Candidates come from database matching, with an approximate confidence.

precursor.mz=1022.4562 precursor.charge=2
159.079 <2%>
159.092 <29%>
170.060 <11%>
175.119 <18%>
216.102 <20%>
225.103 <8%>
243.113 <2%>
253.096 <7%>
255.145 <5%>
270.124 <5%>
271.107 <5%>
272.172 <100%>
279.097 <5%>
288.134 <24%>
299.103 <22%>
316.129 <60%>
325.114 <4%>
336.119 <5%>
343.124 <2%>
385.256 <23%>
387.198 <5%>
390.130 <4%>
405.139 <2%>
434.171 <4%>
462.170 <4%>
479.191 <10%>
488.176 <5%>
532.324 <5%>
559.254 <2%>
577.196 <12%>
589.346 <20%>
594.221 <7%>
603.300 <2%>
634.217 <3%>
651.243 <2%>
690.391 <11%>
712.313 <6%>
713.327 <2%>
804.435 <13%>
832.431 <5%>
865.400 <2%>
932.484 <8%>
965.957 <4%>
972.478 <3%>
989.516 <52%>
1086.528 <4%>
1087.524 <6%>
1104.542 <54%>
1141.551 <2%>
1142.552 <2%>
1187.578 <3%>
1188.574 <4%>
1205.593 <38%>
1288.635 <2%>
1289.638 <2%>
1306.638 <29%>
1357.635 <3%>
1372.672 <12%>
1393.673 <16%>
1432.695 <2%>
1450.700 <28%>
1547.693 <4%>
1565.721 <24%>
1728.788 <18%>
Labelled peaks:
175.119  y1
272.172  y2
385.256  y3
532.324  y4
589.346  y5
690.391  y6
804.435  y7
989.516  y9
1104.542  y10
1205.593  y11
603.300  y11++
1306.638  y12
1393.673  y13
1450.700  y14
1565.721  y15
1728.788  y16
316.129  b2
479.191  b3
594.221  b4
651.243  b5
255.145  y2-NH3
1086.528  y10-H2O
1087.524  y10-NH3
1187.578  y11-H2O
1188.574  y11-NH3
1288.635  y12-H2O
1432.695  y14-H2O
288.134  a2
279.097  int(YD)
336.119  int(YDG)
159.092  immonium W
1289.638  y12-H2O iso1
Plausible peptides: {"WEYDGSTTN[Deamidated]GQNTGFIPR": 0.99}
Modifications: deamidation on N9
Elemental formula: C89H126N24O32
Calculated monoisotopic mass: 2042.8970 Da
Precursor mass error: +0.4 ppm
Backbone bonds with an ion: 15 of 17
Source protein: TIGR04551 family protein (MXAN_5931, Q1CZV5)
Position in protein: 408-425
Species: Myxococcus xanthus
Measured neutral mass: 2042.898 Da
Order not shown by the fragments: W1-E2, G10-Q11

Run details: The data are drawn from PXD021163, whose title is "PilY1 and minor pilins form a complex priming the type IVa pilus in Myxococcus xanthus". Organism: Myxococcus xanthus DK 1622. Sample details: strain: DK1622 derivative. Protease used: trypsin. Run on Q Exactive.